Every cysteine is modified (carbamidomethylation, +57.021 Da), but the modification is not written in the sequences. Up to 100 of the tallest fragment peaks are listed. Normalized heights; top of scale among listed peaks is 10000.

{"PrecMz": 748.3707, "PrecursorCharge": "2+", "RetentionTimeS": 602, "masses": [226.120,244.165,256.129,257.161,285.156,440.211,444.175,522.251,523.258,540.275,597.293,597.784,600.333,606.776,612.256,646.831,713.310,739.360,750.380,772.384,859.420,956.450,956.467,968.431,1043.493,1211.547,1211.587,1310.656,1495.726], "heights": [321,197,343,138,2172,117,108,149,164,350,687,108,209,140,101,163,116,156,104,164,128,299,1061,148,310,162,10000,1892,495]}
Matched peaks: 226.120: int(QP), 244.165: y2, 256.129: int(PAS), 257.161: a3, 285.156: b3, 440.211: int(PASPS), 522.251: y10^2+, 540.275: b6, 597.293: y12-18^2+, 597.784: y12-17^2+, 600.333: y5, 646.831: y13-18^2+, 739.360: prec-18^2+, 772.384: y7, 859.420: y8, 956.467: y9, 1043.493: y10, 1211.587: y12, 1310.656: y13, 1495.726: prec
First choice: NAVPASPSGDVEQPK
Confidence: very high, 99%
Also possible: none in contention
Error: -3.1 ppm | Matched intensity: 93% | Protein: PDZ domain-containing protein (Amuc_2107, B2UPN8) | Position in protein: 224-238

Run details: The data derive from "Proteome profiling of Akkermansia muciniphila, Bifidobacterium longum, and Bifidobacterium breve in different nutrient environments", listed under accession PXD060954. The sample comes from Akkermansia muciniphila ATCC BAA-835. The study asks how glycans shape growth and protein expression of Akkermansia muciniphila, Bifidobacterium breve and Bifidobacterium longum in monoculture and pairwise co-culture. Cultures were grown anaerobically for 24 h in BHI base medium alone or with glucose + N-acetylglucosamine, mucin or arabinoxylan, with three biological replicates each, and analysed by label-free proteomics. Experimental condition: strain: ATCC BAA-835; treatment: monoculture; medium: BHI base medium; material: cell pellet; time: 24 h. The digest was prepared with trypsin. Tandem mass spectra were obtained on timsTOF Pro.